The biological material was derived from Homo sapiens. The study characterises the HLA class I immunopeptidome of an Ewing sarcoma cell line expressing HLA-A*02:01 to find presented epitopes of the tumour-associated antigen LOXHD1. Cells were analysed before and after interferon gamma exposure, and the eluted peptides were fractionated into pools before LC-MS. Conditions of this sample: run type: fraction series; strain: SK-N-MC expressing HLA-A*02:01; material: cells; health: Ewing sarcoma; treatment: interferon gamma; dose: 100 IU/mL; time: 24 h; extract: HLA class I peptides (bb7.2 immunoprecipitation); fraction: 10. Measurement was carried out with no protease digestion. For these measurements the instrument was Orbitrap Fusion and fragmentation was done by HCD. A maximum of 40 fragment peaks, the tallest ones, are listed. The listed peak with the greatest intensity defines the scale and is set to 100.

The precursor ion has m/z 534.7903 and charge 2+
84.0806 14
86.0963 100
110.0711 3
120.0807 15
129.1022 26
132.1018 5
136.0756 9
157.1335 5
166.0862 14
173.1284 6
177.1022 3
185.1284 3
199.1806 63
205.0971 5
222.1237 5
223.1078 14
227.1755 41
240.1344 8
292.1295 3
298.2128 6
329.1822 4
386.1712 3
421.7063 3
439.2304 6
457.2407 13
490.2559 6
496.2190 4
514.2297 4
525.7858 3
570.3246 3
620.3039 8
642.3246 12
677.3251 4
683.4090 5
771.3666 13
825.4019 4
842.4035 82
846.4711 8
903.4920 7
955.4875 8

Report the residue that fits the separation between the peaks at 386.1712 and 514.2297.
Taking the difference yields 128.0585, in agreement with glutamine (Q), residue mass 128.0586.

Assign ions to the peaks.
mz,ion
166.0862,y1 +F
223.1078,y2 +G
386.1712,y3 +Y
514.2297,y4 +Q
642.3246,y5 +K
771.3666,y6 +E
842.4035,y7 +A
421.7063,y7²⁺
955.4875,y8 +L
227.1755,b2 +LL
298.2128,b3 +A
683.4090,b6 +EKQ
846.4711,b7 +Y
903.4920,b8 +G
205.0971,y2-H2O
496.2190,y4-H2O
199.1806,a2
525.7858,p-H2O²⁺
157.1335,int(LA-CO)
185.1284,int(LA)
292.1295,int(QY)
329.1822,int(AEK)
457.2407,int(AEKQ)
84.0806,imm(K-NH3)
86.0963,imm(L/I)
120.0807,imm(F)
136.0756,imm(Y)

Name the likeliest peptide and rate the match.
LLAEKQYGF
Confidence in the match: secure

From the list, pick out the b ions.
b2, b3, b6, b7 and b8.

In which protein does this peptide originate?
Alpha-2-HS-glycoprotein (AHSG, P02765), residues 221 to 229 (not unique: other genes encoding it, 1).

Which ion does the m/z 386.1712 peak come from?
m/z 386.1712, ion y3, the last 3 residues (YGF), charge 1+.